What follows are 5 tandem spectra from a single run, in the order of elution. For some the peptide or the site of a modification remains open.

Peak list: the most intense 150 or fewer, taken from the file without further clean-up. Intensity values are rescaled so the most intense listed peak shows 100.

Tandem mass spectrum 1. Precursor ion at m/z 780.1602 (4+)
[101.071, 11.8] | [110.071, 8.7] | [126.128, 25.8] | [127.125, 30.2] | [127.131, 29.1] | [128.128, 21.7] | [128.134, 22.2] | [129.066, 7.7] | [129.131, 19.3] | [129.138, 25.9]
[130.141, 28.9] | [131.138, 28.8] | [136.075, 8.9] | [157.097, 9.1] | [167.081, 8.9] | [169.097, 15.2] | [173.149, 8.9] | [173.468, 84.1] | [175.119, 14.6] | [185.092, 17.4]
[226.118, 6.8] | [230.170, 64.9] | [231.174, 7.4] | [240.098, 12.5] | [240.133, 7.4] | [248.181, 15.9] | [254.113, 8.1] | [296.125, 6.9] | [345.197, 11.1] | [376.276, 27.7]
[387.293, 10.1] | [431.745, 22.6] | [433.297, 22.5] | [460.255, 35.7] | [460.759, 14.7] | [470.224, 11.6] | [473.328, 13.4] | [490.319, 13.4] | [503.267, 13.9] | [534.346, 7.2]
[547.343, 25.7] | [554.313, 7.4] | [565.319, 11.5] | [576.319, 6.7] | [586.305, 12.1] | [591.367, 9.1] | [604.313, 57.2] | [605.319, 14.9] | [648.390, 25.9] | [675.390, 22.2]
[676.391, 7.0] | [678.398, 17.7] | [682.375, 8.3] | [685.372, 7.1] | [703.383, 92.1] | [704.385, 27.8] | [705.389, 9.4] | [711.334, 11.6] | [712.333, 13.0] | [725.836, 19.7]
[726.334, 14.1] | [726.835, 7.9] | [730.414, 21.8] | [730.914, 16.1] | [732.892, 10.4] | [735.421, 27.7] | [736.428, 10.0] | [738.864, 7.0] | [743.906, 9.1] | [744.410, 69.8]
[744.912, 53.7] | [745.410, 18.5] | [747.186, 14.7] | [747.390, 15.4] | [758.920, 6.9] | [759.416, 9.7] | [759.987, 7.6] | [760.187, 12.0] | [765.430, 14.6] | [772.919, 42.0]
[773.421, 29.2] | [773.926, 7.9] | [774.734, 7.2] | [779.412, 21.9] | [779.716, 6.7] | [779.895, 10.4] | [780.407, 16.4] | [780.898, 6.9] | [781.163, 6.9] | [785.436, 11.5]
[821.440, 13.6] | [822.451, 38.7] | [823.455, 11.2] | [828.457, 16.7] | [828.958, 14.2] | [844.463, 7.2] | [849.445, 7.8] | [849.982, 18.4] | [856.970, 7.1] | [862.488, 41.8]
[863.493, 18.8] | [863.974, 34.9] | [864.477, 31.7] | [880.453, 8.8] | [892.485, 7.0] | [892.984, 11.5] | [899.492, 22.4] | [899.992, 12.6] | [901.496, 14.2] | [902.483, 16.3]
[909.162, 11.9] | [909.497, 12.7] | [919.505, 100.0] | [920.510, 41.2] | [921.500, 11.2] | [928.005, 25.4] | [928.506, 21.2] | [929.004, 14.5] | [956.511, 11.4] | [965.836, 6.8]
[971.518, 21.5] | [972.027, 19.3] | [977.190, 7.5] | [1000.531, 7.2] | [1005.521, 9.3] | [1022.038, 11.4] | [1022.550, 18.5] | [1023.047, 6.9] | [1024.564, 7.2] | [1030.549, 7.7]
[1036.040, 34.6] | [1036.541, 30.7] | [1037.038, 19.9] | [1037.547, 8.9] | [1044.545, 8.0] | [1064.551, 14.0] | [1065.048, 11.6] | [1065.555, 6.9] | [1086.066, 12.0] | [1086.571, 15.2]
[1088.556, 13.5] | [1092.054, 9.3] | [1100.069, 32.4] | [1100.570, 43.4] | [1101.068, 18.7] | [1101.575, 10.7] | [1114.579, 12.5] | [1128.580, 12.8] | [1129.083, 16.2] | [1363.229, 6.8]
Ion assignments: none
Proposed peptides: not identified

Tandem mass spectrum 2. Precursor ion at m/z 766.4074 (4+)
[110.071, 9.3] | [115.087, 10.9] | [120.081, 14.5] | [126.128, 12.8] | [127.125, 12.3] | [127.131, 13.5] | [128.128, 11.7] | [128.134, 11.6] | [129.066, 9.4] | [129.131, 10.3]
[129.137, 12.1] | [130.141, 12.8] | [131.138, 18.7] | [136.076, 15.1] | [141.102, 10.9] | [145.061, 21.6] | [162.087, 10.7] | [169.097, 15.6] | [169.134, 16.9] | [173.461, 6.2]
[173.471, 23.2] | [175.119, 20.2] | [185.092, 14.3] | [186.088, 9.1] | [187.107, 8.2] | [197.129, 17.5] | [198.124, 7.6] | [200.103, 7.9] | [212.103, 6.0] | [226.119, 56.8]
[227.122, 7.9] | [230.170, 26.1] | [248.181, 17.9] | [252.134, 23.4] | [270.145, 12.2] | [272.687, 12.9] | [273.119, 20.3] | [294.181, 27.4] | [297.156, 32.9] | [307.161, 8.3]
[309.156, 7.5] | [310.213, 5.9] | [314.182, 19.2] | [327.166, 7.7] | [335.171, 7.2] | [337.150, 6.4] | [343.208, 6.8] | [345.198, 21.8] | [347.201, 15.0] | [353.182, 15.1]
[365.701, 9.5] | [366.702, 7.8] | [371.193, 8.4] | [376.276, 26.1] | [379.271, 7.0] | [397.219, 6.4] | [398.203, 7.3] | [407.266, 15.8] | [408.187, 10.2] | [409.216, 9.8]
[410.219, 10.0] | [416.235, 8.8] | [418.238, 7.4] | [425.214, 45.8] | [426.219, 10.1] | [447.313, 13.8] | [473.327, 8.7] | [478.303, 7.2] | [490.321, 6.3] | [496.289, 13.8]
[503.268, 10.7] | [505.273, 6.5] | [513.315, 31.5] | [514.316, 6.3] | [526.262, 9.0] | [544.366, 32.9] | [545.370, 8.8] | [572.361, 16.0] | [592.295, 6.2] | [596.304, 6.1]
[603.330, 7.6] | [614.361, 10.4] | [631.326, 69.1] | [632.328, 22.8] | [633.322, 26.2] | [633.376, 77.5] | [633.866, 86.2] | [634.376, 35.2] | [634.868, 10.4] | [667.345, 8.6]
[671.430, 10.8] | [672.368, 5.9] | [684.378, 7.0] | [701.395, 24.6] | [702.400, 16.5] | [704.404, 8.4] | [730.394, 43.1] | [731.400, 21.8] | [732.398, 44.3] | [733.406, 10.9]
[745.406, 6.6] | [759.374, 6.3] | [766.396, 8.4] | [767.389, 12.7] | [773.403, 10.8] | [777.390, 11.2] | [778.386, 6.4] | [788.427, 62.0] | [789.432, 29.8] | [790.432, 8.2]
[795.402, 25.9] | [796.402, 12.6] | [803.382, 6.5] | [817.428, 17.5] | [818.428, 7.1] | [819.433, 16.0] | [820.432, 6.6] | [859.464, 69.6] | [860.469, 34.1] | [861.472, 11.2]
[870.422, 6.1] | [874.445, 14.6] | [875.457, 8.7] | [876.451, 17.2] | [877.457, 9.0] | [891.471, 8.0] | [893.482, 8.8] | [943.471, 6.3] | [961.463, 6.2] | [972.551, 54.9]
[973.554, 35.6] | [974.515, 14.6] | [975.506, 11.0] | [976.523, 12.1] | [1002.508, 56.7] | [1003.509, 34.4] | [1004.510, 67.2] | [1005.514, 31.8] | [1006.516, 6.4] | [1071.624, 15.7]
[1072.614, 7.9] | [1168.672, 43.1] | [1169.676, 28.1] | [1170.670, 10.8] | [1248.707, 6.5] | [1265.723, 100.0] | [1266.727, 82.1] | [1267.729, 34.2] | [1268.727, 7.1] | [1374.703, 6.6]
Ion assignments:
175.119,y1 +R
513.315,y4 +PLQ
614.361,y5 +T
701.395,y6 +S
788.427,y7 +S
859.464,y8 +A
972.551,y9 +I
1071.624,y10 +V
1168.672,y11 +P
1265.723,y12 +P
345.198,b1 +(tmt)-N(deam)
416.235,b2 +A
503.268,b3 +S
631.326,b4 +Q
730.394,b5 +V
817.428,b6 +S
874.445,b7 +G
1002.508,b8 +Q
496.289,y4-17
1248.707,y12-17
603.330,a4
702.400,a5
789.432,a6
974.515,a8
252.134,int(PAT-18)
270.145,int(PAT)
273.119,int(SGQ)
294.181,int(PPV)
297.156,int(QPA)
309.156,int(TPQ-18)
310.213,int(PVI)
327.166,int(TPQ)
371.193,int(PATT)
398.203,int(QPAT)
407.266,int(PPVI)
425.214,int(PQAQ)
478.303,int(PPVIA)
596.304,int(PATTPQ)
230.170,tag ion
126.128,reporter ion
127.125,reporter ion
127.131,reporter ion
128.128,reporter ion
128.134,reporter ion
129.131,reporter ion
129.137,reporter ion
130.141,reporter ion
131.138,reporter ion
426.219,int(PQAQ)+i
514.316,y4+i
632.328,b4+i
731.400,b5+i
790.432,a6+i
818.428,b6+i
860.469,y8+i
861.472,y8+2i
973.554,y9+i
1003.509,b8+i
1169.676,y11+i
1170.670,y11+2i
1266.727,y12+i
1267.729,y12+2i
1268.727,y12+3i
Proposed peptides:
  (tmt)-N(deam)ASQVSGQPATTPQAQPPVIASSTPLQR at M+1 (0.80)
  (tmt)-N(deam)ASQVSGQPATTPQ(deam)AQPPVIASSTPLQR (0.05)
  anything else (0.15)
Either deamidation, or the instrument picked a heavier isotope.

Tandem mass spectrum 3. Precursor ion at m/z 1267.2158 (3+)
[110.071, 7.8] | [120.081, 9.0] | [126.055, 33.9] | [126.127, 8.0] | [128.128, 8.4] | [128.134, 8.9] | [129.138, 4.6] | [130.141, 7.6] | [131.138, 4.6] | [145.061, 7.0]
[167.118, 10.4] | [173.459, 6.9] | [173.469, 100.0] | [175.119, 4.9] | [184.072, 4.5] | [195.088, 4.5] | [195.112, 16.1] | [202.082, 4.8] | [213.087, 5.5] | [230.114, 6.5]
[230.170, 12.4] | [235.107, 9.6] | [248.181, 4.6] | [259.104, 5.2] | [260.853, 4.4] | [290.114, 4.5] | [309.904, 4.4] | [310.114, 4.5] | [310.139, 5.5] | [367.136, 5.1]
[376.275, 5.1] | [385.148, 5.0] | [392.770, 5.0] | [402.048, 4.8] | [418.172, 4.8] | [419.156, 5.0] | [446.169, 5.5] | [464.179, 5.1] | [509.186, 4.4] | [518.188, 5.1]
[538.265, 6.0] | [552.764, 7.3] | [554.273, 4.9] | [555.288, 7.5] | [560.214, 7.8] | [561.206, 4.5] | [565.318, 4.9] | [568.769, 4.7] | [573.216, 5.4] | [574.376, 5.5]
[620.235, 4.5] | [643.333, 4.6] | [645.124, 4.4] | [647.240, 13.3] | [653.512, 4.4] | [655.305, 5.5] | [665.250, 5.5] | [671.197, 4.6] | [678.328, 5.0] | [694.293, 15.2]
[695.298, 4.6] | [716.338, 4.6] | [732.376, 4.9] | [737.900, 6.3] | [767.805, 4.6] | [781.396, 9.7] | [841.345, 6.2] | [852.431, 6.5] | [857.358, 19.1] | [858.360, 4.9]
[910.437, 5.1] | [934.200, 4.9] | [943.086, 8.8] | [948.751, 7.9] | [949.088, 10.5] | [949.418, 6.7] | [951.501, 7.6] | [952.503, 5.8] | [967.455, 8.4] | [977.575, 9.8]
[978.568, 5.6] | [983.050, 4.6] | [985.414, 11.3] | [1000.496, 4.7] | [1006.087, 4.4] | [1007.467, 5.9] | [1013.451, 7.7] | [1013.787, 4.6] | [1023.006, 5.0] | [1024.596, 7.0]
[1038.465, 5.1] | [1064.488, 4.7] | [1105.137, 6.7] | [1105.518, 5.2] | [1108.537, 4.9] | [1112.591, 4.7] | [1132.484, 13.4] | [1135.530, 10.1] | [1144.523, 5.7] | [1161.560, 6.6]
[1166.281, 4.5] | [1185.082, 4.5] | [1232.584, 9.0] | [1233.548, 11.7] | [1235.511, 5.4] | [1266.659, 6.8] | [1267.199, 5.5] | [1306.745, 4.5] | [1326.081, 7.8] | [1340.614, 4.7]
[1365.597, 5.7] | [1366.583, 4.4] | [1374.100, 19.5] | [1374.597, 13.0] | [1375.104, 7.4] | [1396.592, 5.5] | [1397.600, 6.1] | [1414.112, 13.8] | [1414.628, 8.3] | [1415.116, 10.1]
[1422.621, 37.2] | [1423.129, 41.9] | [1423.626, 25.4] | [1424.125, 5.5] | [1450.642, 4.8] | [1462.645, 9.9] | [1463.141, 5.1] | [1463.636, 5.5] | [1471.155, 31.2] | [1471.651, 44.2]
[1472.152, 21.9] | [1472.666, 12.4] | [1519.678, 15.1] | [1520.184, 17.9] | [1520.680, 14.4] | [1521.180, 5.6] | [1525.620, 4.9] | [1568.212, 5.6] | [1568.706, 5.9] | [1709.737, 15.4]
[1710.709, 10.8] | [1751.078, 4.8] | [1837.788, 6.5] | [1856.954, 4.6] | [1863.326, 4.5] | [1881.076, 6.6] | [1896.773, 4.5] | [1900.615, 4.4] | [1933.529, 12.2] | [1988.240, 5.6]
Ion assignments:
175.119,y1 +R
694.293,y6
857.358,y7 +Y
985.414,y8 +Q
1132.484,y9 +F
1233.548,y10 +T
1396.592,y11 +Y
1525.620,y12 +E
1709.737,y14 +PS
1837.788,y16 +GA
1374.100,y25(2+)
1422.621,y26(2+) +P
1471.155,y27(2+) +P
1519.678,y28(2+) +P
1568.212,y29(2+) +P
464.179,b5
665.250,b8 +GGS
1365.597,b16
1414.112,y26-17(2+)
1462.645,y27-17(2+)
446.169,b5-18
560.214,b7-18
647.240,b8-18
841.345,b10-18
1326.081,b28-17(2+)
235.107,a2
184.072,int(GGS-18)
202.082,int(GGS)
259.104,int(GGSG)
538.265,int(PPSGAQ)
110.071,immonium H
120.081,immonium F
126.127,reporter ion
128.128,reporter ion
128.134,reporter ion
129.138,reporter ion
130.141,reporter ion
131.138,reporter ion
695.298,y6+i
858.360,y7+i
1374.597,y25(2+)+i
1375.104,y25(2+)+2i
1397.600,y11+i
1423.129,y26(2+)+i
1423.626,y26(2+)+2i
1424.125,y26(2+)+3i
1463.141,y27-17(2+)+i
1463.636,y27-17(2+)+2i
1471.651,y27(2+)+i
1472.152,y27(2+)+2i
1472.666,y27(2+)+3i
1520.184,y28(2+)+i
1520.680,y28(2+)+2i
1521.180,y28(2+)+3i
1568.706,y29(2+)+i
Proposed peptides:
  DFGGSGGSPPPPPSGAQQFGHGAPSEYTFQYSNC(cam)TGR (0.90)
Modifications: carbamidomethylation on C34; Intensity explained: 47%; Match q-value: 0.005

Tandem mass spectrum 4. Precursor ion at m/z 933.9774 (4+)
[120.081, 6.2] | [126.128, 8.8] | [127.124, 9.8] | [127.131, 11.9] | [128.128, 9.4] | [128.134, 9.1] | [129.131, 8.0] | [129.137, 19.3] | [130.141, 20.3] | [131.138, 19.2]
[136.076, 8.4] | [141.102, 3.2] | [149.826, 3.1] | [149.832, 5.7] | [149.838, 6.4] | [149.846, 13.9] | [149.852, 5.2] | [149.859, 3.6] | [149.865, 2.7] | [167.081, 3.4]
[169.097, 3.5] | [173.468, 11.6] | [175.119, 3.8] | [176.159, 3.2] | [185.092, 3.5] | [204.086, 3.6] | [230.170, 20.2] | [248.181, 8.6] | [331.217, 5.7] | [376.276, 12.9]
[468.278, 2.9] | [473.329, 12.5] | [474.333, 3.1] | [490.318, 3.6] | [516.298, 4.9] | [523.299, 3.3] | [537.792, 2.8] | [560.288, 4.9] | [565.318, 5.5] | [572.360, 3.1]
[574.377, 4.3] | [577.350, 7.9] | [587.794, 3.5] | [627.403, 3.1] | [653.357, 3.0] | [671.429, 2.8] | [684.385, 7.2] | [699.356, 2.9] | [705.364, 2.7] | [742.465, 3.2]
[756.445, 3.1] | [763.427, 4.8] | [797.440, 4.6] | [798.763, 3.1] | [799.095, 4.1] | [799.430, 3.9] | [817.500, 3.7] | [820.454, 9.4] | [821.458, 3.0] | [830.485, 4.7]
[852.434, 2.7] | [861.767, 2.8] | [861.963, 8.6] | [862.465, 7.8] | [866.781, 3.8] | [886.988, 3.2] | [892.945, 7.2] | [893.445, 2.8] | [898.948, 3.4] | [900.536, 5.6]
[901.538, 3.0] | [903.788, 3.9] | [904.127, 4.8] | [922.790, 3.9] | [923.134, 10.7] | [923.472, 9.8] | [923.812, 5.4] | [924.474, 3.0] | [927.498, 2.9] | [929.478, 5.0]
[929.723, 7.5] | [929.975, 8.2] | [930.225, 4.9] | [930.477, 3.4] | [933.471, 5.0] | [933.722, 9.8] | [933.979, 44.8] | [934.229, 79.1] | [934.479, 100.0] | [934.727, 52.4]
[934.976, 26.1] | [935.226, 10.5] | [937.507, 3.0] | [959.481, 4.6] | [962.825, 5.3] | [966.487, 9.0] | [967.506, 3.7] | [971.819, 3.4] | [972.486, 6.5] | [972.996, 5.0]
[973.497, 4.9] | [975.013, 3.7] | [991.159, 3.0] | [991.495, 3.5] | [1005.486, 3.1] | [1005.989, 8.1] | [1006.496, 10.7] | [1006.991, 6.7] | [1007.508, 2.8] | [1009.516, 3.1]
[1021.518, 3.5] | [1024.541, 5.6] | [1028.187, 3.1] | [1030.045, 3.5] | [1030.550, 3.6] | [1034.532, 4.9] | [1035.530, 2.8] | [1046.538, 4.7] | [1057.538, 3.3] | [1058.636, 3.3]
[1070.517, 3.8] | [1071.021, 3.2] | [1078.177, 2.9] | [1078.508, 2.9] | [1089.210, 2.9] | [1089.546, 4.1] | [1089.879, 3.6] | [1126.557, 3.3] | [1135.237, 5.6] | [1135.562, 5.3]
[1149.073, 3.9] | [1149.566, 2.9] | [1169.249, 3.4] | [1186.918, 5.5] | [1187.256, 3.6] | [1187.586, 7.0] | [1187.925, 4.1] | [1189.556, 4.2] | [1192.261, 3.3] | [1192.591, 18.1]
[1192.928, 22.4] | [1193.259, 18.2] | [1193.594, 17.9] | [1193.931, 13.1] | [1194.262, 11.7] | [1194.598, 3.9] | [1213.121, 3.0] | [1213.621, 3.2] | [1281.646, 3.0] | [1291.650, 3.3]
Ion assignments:
376.276,y1 +K(tmt)
490.318,y2 +N
577.350,y3 +S
763.427,y4 +W
820.454,y5 +G
1024.541,y7 +GF
1281.646,y9 +EQ
892.945,y14(2+)
1005.989,y16(2+) +PE
1070.517,y17(2+) +E
923.134,y21(3+)
1046.538,y25(3+)
1089.210,y27(3+) +GA
331.217,b1 +(tmt)-T
468.278,b2 +H
653.357,b5 +GAG
966.487,b8 +PTD
797.440,b12(2+)
861.963,b13(2+) +E
975.013,b15(2+) +PE
903.788,b22(3+)
922.790,b23(3+) +G
971.819,b24(3+) +F
929.478,p-18(4+)
929.723,p-17(4+)
933.979,p(4+)
120.081,immonium F
230.170,tag ion
126.128,reporter ion
127.124,reporter ion
127.131,reporter ion
128.128,reporter ion
128.134,reporter ion
129.131,reporter ion
129.137,reporter ion
130.141,reporter ion
131.138,reporter ion
821.458,y5+i
862.465,b13(2+)+i
893.445,y14(2+)+i
904.127,b22(3+)+i
923.472,y21(3+)+i
923.812,y21(3+)+2i
929.975,p-17(4+)+i
930.225,p-17(4+)+2i
930.477,p-17(4+)+3i
934.229,p(4+)+i
934.479,p(4+)+2i
934.727,p(4+)+3i
1006.496,y16(2+)+i
1006.991,y16(2+)+2i
1071.021,y17(2+)+i
1089.546,y27(3+)+i
1089.879,y27(3+)+2i
Proposed peptides:
  (tmt)-THGAGPTDNVGK(tmt)EPEAAPIEEQGFGWSNK(tmt), carrying a sodium ion in place of a proton (+21.982 Da) at an undetermined site (0.90)

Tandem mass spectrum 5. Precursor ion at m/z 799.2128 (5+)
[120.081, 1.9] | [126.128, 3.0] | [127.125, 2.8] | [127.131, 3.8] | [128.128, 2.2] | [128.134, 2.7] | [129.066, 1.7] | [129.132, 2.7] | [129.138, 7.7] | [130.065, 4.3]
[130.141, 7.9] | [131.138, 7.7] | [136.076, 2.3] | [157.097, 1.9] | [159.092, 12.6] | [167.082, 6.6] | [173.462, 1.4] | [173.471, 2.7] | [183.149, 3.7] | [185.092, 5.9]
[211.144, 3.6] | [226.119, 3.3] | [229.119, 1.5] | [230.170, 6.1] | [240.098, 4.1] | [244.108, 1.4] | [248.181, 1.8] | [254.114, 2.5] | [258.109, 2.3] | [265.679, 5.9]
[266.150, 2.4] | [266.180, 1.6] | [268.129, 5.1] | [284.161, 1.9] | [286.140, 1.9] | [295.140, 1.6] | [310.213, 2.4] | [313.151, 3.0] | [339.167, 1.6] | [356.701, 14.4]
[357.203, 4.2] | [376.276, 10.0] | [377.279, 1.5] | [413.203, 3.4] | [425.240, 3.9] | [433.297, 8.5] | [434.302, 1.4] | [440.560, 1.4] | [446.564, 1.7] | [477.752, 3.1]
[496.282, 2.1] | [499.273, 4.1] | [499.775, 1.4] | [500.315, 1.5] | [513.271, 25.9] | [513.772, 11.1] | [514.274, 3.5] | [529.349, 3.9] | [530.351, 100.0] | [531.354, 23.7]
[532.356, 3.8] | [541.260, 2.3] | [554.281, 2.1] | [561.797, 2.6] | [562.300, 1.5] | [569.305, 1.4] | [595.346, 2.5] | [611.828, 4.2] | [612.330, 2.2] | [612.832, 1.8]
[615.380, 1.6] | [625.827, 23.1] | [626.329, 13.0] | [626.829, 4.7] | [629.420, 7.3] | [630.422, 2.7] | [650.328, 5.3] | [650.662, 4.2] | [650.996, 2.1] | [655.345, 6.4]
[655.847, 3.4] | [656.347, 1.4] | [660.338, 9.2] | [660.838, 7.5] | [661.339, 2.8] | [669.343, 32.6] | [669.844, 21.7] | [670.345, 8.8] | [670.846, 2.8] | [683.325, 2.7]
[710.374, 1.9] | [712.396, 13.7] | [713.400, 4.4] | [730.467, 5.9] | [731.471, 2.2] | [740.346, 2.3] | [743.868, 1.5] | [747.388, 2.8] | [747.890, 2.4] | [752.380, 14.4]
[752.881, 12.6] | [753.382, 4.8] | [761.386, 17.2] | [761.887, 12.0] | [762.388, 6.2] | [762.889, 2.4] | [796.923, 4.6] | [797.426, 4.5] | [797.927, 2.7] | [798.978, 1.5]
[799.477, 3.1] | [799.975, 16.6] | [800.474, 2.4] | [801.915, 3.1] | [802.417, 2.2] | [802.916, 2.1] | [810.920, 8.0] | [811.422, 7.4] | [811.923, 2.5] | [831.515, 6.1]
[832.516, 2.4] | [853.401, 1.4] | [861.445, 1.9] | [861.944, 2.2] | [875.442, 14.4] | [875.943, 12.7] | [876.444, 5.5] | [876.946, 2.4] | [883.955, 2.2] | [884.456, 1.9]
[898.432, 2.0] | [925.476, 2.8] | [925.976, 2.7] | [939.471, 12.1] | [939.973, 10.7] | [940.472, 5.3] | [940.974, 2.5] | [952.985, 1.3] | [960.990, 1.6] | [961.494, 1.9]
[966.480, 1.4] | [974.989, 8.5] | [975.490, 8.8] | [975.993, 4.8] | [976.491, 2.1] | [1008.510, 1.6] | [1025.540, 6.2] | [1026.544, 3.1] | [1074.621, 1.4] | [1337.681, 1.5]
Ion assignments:
376.276,y1 +K(tmt)
433.297,y2 +G
530.351,y3 +P
265.679,y3(2+)
629.420,y4 +V
730.467,y5 +T
831.515,y6 +T
1074.621,y8 +GW
500.315,b3 +(tmt)-GGR
712.396,b5 +PN(deam)
356.701,b5(2+)
477.752,b8(2+) +GNA
1025.540,b9 +A
513.271,b9(2+)
561.797,b10(2+) +P
625.827,b11(2+) +Q
1337.681,b12 +S
669.343,b12(2+)
761.386,b14(2+) +PS
810.920,b15(2+) +V
875.442,b16(2+) +E
939.471,b17(2+) +Q
974.989,b18(2+) +A
1008.510,b9-17
660.338,b12-18(2+)
801.915,b15-18(2+)
966.480,b18-17(2+)
157.097,int(SP-28)
167.082,int(SP-18)
183.149,int(PI-28)
185.092,int(SP)
211.144,int(PI)
226.119,int(PQ)
229.119,int(VE)
240.098,int(EQ-18)
244.108,int(GW)
258.109,int(EQ)
266.150,int(PSV-18)
268.129,int(PST-18)
284.161,int(PSV)
286.140,int(PST)
295.140,int(PQS-18)
310.213,int(PIV)
313.151,int(PQS)
413.203,int(PSVE)
425.240,int(PIVD)
541.260,int(PSVEQ)
554.281,int(PIVDE)
595.346,int(PSTPIV)
683.325,int(PIVDEE)
159.092,immonium W
230.170,tag ion
126.128,reporter ion
127.125,reporter ion
127.131,reporter ion
128.128,reporter ion
128.134,reporter ion
129.132,reporter ion
129.138,reporter ion
130.141,reporter ion
131.138,reporter ion
266.180,y3(2+)+i
357.203,b5(2+)+i
377.279,y1+i
434.302,y2+i
513.772,b9(2+)+i
514.274,b9(2+)+2i
531.354,y3+i
532.356,y3+2i
562.300,b10(2+)+i
626.329,b11(2+)+i
626.829,b11(2+)+2i
630.422,y4+i
660.838,b12-18(2+)+i
661.339,b12-18(2+)+2i
669.844,b12(2+)+i
670.345,b12(2+)+2i
670.846,b12(2+)+3i
713.400,b5+i
731.471,y5+i
761.887,b14(2+)+i
762.388,b14(2+)+2i
762.889,b14(2+)+3i
802.417,b15-18(2+)+i
802.916,b15-18(2+)+2i
811.422,b15(2+)+i
811.923,b15(2+)+2i
832.516,y6+i
875.943,b16(2+)+i
876.444,b16(2+)+2i
876.946,b16(2+)+3i
939.973,b17(2+)+i
940.472,b17(2+)+2i
940.974,b17(2+)+3i
975.490,b18(2+)+i
975.993,b18(2+)+2i
976.491,b18(2+)+3i
1026.544,b9+i
Proposed peptides:
  (tmt)-GGRPN(deam)GNAAPQSPSVEQAPSTPIVDEEGWTTVPGK(tmt) at M+2 (0.90)
Modifications: a TMT 6/10/11-plex tag on the N-terminus, deamidation on N5 and a TMT 6/10/11-plex tag on K35; Intensity explained: 80%

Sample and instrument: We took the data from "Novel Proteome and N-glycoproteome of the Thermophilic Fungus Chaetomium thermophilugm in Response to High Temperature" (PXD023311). The sample was taken from Thermochaetoides thermophila. Sample details: strain: CGMCC 3.17990; material: mycelium; medium: CCM medium; time: 3 days growth; temperature: 30, 50 and 55 °C mixed in one TMT set; fraction: 4. Proteins were cut into peptides with trypsin. How were the spectra acquired? On Q Exactive Plus, using HCD.